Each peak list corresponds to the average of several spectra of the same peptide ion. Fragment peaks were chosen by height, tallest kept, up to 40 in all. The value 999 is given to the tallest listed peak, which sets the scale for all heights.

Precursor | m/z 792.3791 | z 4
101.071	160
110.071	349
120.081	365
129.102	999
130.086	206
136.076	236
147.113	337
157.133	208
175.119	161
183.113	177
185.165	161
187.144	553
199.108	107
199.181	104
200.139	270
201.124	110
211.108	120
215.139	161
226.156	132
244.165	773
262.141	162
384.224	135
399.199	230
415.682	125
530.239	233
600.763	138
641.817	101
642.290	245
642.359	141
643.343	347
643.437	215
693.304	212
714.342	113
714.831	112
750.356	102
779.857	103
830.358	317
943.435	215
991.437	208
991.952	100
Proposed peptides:
#1 M[Oxidation]DHFM[Oxidation]DWLAKQYITALNIIHYMHDK: 0.50
#2 MDHFM[Oxidation]DW[Oxidation]LAKQYITALNIIHYMHDK: 0.30
#3 M[Oxidation]DHFMDW[Oxidation]LAKQYITALNIIHYMHDK: 0.10
Localization is not certain.
Protein match: Formate acetyltransferase 1 (pflB, P09373)
Ion assignments for the first candidate: 101.071 = immonium Q; 110.071 = immonium H; 120.081 = immonium F; 129.102 = y1-H2O; 130.086 = y1-NH3; 136.076 = immonium Y; 147.113 = y1; 262.141 = y2; 399.199 = y3; 415.682 = y6 2+; 530.239 = y4; 693.304 = y5; 830.358 = y6; 943.435 = y7

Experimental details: Species: Escherichia coli. The fragmentation method was HCD.